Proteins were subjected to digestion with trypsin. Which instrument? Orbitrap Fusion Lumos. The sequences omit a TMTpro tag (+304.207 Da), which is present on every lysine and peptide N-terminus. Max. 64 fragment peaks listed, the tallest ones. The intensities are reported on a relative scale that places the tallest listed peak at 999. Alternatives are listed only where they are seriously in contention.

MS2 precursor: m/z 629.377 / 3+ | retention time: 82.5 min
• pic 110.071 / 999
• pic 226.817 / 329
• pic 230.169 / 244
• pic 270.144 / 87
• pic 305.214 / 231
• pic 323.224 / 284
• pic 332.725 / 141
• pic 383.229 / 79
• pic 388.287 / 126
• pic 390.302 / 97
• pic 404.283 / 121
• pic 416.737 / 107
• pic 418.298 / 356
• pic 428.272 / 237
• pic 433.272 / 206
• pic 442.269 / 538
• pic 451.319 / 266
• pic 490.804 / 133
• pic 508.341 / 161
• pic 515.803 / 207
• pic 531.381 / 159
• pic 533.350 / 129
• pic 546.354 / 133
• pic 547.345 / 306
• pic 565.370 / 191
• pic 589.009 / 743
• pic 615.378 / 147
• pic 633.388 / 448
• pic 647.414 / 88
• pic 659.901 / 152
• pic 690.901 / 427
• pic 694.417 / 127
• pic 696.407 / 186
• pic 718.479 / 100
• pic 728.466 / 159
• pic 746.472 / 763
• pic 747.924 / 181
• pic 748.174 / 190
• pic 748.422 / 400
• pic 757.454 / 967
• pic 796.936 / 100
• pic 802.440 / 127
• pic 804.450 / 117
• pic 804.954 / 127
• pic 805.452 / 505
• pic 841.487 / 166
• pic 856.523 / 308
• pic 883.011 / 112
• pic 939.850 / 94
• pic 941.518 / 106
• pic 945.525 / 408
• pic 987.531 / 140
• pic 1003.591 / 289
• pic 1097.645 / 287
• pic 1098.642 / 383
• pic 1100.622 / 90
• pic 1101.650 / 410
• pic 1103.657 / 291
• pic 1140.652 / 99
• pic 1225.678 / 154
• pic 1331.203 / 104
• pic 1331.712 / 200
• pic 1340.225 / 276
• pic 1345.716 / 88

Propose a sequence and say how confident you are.
QISLHFVPTAILSR
Conf.: 99%

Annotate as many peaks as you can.
imm. H at 110.07; internal PTA at 270.14; intact tag at 305.21; internal PTAI at 383.23; b1 at 433.27; b5^2+ at 442.27; b6^2+ at 515.80; b2 at 546.35; b3-H2O at 615.38; b3 at 633.39; b10-H2O^2+ at 690.90; a4 at 718.48; b4-H2O at 728.47; b4 at 746.47; y7 at 757.45; y8 at 856.52; y9 at 1003.59; y10 at 1140.65

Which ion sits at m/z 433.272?
Ion b1 is the peak at m/z 433.272: the first residue (Q), charge 1+.